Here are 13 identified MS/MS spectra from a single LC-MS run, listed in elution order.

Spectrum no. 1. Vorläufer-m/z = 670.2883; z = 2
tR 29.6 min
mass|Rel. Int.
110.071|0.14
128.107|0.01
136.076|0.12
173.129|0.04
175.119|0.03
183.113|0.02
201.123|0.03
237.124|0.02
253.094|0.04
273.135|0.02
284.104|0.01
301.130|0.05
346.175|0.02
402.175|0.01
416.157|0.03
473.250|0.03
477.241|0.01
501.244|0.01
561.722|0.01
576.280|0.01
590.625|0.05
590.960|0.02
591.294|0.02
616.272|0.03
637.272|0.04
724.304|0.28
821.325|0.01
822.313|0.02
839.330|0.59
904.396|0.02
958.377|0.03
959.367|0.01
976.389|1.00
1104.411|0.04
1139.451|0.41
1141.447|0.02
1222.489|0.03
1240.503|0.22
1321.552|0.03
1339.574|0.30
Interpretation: VTYHDSC[+57.0215]NTSR, 0.99
Matched intensity: 93%; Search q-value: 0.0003; Residues the ladder does not order: N8-S10
Explained peaks: y8 (976.389) | y7 (839.330) | y9 (1139.451) | p (1339.574) | y6 (724.304) | y10 (1240.503) | imm H (110.071) | imm Y (136.076) | internal YH (301.130) | internal HD (253.094) | y5 (637.272) | a2 (173.129) | b2 (201.123) | y8-H2O (958.377) | y10-H2O (1222.489) | a4 (473.250) | y1 (175.119) | internal YHD (416.157) | b5 (616.272) | internal YH-CO (273.135) | b2-H2O (183.113) | b3-H2O (346.175) | b8-H2O (959.367) | y9-NH3 2+ (561.722) | b4 (501.244) | y4 (477.241) | y7-H2O (821.325) | internal TYH (402.175)

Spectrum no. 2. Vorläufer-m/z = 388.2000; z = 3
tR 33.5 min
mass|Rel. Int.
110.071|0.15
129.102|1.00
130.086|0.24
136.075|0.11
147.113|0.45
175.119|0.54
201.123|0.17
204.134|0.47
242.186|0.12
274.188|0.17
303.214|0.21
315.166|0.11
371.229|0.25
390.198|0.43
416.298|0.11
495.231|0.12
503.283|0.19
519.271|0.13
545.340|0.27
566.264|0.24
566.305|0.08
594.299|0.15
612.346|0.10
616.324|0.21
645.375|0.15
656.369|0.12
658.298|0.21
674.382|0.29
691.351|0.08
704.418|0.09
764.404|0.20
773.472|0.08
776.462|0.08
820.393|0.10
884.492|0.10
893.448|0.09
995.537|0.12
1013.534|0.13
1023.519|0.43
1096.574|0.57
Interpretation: KVEDWSDKR, 0.90
Matched intensity: 9%; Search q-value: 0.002; Residues the ladder does not order: K1-D4, W5-D7
Explained peaks: y1 (175.119) | y2 (303.214) | y5 (691.351)

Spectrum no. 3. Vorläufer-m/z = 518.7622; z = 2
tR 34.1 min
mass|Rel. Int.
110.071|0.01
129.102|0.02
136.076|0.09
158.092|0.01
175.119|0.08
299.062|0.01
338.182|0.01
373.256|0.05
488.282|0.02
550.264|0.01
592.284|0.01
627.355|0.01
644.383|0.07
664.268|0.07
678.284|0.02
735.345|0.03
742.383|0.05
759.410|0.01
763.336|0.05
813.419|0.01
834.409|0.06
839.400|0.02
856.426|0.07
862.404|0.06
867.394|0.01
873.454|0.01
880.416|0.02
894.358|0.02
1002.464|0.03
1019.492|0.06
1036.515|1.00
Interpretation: YNDRDVVR, 0.99
Matched intensity: 87%; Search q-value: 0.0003; Residues the ladder does not order: none
Explained peaks: p (1036.515) | imm Y (136.076) | y1 (175.119) | y7-NH3 (856.426) | b5 (664.268) | y5 (644.383) | b7 (862.404) | a7 (834.409) | b6 (763.336) | y6-NH3 (742.383) | y3 (373.256) | a6 (735.345) | y4 (488.282) | y6 (759.410) | y1-NH3 (158.092) | y5-NH3 (627.355) | y7 (873.454)

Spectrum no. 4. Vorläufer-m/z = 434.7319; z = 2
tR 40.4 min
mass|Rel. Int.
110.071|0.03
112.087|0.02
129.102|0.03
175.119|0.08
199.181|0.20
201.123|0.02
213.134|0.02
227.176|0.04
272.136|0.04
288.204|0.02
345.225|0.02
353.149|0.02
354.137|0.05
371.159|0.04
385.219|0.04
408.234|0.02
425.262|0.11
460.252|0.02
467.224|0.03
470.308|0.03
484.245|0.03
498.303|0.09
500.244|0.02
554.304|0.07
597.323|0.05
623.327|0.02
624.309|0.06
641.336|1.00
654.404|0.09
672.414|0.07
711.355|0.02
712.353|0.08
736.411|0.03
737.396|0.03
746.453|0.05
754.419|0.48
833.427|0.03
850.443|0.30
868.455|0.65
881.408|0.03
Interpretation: RDLSSYK, 0.90
Matched intensity: 23%; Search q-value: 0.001; Residues the ladder does not order: S4-K7
Explained peaks: p (868.455) | y6 (712.353) | y5 (597.323) | b2 (272.136) | b3 (385.219) | y4 (484.245) | y1-H2O (129.102) | imm R-NH3 (112.087)

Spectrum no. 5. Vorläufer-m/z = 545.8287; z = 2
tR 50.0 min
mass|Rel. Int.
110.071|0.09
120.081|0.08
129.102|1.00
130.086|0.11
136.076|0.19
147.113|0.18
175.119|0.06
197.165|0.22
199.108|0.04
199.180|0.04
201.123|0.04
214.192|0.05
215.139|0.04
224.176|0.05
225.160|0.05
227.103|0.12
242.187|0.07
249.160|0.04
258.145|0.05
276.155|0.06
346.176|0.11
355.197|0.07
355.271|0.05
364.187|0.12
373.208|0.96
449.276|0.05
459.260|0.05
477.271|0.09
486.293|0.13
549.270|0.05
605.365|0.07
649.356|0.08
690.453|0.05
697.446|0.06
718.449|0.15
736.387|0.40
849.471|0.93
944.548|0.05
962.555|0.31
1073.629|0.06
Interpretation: KIISYLPEK, 0.99
Matched intensity: 87%; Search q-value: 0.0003; Residues the ladder does not order: none
Explained peaks: y1-H2O (129.102) | y3 (373.208) | y7 (849.471) | y6 (736.387) | y8 (962.555) | imm Y (136.076) | y1 (147.113) | b6 (718.449) | y4 (486.293) | internal PE (227.103) | internal ISY (364.187) | internal ISY-H2O (346.176) | y1-NH3 (130.086) | internal IISY (477.271) | y5 (649.356) | b5 (605.365) | b2 (242.187) | y3-H2O (355.197) | y2 (276.155) | a6 (690.453) | b3 (355.271) | a2 (214.192) | b2-NH3 (225.160) | y2-H2O (258.145) | b8 (944.548) | b2-H2O (224.176) | internal IS (201.123) | internal PE-CO (199.108)

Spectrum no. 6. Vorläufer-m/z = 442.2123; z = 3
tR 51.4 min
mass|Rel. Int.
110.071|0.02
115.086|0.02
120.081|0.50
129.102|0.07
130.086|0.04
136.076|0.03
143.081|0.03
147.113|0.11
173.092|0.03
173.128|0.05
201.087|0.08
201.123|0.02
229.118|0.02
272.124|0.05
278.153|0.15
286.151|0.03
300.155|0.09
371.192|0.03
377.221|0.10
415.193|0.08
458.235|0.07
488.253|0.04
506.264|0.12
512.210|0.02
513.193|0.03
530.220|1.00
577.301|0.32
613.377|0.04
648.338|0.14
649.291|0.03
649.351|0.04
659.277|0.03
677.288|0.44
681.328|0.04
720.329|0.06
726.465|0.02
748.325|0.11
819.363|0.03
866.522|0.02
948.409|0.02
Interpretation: REEDFAAEVMK, 0.99
Matched intensity: 92%; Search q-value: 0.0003; Residues the ladder does not order: R1-E2
Explained peaks: b4 (530.220) | imm F (120.081) | b5 (677.288) | y5 (577.301) | y2 (278.153) | y6 (648.338) | y4 (506.264) | b6 (748.325) | y1 (147.113) | y3 (377.221) | internal AEV (300.155) | internal AE (201.087) | b3 (415.193) | y1-H2O (129.102) | a6 (720.329) | internal AAE (272.124) | y4-H2O (488.253) | y1-NH3 (130.086) | b2 (286.151) | a5 (649.291) | internal AA (143.081) | b4-NH3 (513.193) | internal AAEV (371.192) | b7 (819.363) | internal AE-CO (173.092) | b5-H2O (659.277) | internal EV-CO (201.123) | internal AA-CO (115.086) | internal EV (229.118) | b4-H2O (512.210) | b8 (948.409)

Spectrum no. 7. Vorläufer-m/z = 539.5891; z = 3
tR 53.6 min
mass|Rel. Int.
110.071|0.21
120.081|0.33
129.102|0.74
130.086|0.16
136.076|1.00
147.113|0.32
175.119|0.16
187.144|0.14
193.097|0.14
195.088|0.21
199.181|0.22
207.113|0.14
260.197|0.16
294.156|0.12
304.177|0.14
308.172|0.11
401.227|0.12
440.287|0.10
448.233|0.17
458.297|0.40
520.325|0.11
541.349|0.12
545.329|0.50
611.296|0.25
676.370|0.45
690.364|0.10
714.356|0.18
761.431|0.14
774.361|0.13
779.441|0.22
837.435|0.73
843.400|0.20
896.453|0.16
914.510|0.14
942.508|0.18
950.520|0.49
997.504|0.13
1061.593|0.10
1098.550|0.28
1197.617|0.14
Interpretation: RFPPSEEYYLC[+57.0215]R, 0.99
Matched intensity: 27%; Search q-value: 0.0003; Residues the ladder does not order: R1-F2, P4-E6, L10-C11
Explained peaks: imm Y (136.076) | imm F (120.081) | y4 (611.296) | b7 (843.400) | b6 (714.356) | y3 (448.233) | y1 (175.119) | b2 (304.177) | y5 (774.361) | b3 (401.227)

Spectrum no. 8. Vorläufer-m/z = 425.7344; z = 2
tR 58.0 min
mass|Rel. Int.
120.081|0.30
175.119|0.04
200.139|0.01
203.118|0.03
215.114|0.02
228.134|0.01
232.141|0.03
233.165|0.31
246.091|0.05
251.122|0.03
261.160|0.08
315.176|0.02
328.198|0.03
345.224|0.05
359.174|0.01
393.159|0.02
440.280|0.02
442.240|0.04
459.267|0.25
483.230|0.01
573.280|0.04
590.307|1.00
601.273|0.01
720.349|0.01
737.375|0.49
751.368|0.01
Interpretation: LFMNIGR, 0.99
Matched intensity: 96%; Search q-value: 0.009; Residues the ladder does not order: none
Explained peaks: y5 (590.307) | y6 (737.375) | a2 (233.165) | imm F (120.081) | y4 (459.267) | b2 (261.160) | internal MN (246.091) | y3 (345.224) | y1 (175.119) | y4-NH3 (442.240) | y5-NH3 (573.280) | y2 (232.141) | y3-NH3 (328.198) | internal FMN (393.159) | y2-NH3 (215.114) | internal MNI (359.174) | y6-NH3 (720.349) | internal NI-CO (200.139) | internal NI (228.134)

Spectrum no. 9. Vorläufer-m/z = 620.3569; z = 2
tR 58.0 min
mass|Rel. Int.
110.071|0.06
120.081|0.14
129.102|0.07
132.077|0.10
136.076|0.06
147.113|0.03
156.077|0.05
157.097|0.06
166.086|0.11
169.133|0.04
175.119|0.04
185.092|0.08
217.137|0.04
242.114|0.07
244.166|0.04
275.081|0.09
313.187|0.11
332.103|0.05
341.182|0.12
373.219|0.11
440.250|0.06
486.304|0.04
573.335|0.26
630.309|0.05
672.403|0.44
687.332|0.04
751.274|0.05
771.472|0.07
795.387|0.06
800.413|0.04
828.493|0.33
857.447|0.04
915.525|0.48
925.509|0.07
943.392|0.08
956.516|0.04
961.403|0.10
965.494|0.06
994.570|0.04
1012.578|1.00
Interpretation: GGIPSGVVSIPTR, 0.99
Matched intensity: 68%; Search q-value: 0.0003; Residues the ladder does not order: G1-I3, P11-T12
Explained peaks: y10 (1012.578) | y9 (915.525) | y6 (672.403) | y8 (828.493) | y5 (573.335) | internal PSGV (341.182) | y3 (373.219) | internal PS (185.092) | internal GV-CO (129.102) | internal PSG (242.114) | y7 (771.472) | internal PSGVV (440.250) | internal GV (157.097) | y10-H2O (994.570) | y4 (486.304) | y1 (175.119)

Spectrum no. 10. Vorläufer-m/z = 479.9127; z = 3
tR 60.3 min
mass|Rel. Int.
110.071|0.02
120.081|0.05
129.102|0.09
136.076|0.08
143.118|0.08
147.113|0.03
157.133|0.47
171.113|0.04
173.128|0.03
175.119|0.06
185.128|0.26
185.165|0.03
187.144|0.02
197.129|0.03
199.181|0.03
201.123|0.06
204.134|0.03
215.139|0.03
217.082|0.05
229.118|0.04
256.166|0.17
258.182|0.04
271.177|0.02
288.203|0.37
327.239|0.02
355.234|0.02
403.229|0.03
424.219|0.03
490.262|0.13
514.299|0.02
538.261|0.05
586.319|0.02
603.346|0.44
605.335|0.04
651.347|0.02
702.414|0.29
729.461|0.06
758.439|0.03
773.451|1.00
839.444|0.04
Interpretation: GTSELVEALNGYGK, 0.90
Matched intensity: 7%; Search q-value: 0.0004; Residues the ladder does not order: G1-A8, G11-Y12
Explained peaks: y1-H2O (129.102) | imm Y (136.076) | y5 (538.261) | y4 (424.219) | y2 (204.134) | y1 (147.113) | y6 (651.347)
Likely co-fragmented peptide: AIAVLSDLR (2+, m/z 479.29): y1 (175.119) | b2 (185.128) | b3 (256.166) | y2 (288.203) | b4 (355.234) | y3 (403.229) | y4 (490.262) | y5 (603.346) | y6 (702.414) | y7 (773.451)

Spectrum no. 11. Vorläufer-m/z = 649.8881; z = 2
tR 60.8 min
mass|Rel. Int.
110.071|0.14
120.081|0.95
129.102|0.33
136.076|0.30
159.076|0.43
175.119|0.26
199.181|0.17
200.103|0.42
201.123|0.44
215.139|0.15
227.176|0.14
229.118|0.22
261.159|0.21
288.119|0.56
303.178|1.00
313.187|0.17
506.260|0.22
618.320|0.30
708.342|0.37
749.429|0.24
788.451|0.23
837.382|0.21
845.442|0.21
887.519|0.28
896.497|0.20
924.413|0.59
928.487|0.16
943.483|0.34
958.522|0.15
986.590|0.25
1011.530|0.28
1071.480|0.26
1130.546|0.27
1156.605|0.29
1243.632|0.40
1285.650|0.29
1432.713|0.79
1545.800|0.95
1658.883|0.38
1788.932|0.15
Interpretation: AQIVVVTVNDLK, 0.90
Matched intensity: 12%; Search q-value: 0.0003; Residues the ladder does not order: A1-Q2, V6-K12
Explained peaks: b2 (200.103) | y1-H2O (129.102) | y8 (887.519) | y9 (986.590) | y7 (788.451) | b3 (313.187)
Likely co-fragmented peptide: TGEILFEGRPLDSIDQR (3+, m/z 649.33): b2 (159.076) | y1 (175.119) | b3 (288.119) | y2 (303.178) | y5 (618.320) | y8 (943.483) | y10 (1156.605) | y11 (1285.650) | y12 (1432.713) | y13 (1545.800) | y14 (1658.883)

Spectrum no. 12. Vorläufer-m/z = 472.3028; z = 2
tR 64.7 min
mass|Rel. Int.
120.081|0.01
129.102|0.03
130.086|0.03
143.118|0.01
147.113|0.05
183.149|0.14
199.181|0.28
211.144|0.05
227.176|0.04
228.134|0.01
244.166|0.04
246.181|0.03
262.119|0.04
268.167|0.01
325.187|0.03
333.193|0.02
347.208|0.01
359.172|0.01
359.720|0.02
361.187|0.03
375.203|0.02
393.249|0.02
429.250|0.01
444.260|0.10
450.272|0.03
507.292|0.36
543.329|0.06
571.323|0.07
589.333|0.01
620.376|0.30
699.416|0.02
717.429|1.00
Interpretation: LIPLGGFVK, 0.99
Matched intensity: 89%; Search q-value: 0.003; Residues the ladder does not order: none
Explained peaks: y7 (717.429) | y5 (507.292) | y6 (620.376) | a2 (199.181) | internal IP-CO (183.149) | internal PLGGFV (571.323) | y1 (147.113) | internal IP (211.144) | b2 (227.176) | internal GGF (262.119) | y1-H2O (129.102) | internal PLGG (325.187) | y2 (246.181) | y4 (450.272) | y1-NH3 (130.086) | internal GGFV (361.187) | y3 (393.249) | internal LGGF (375.203) | internal LGG (228.134) | internal PLG (268.167) | imm F (120.081)

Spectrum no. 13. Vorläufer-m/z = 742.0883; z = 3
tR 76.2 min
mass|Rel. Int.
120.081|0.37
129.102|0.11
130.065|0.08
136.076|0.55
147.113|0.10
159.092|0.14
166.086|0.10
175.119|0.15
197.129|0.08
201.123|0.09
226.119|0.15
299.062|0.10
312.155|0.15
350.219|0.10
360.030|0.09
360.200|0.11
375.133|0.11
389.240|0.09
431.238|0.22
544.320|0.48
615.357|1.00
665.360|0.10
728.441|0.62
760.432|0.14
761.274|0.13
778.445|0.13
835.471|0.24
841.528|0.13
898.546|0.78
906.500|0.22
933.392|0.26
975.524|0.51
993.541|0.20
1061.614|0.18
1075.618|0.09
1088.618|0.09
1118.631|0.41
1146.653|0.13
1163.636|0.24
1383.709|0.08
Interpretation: IHVIDSLGASLGYGLLALAANR, 0.99
Matched intensity: 75%; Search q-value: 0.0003; Residues the ladder does not order: I1-V3, I4-S6, A20-N21
Explained peaks: y6 (615.357) | y9 (898.546) | y7 (728.441) | imm Y (136.076) | b10-H2O (975.524) | y5 (544.320) | y11 (1118.631) | b12 (1163.636) | b8 (835.471) | b9 (906.500) | y4 (431.238) | b10 (993.541) | y10 (1061.614) | y1 (175.119) | b7-H2O (760.432) | b7 (778.445) | y8 (841.528) | y3 (360.200) | b6 (665.360) | b3 (350.219) | internal SL (201.123) | b11-H2O (1088.618) | b14 (1383.709)

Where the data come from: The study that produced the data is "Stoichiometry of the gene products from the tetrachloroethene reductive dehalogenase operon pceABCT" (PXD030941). The peptides come from proteins digested with trypsin. Acquired on Orbitrap Exploris 480.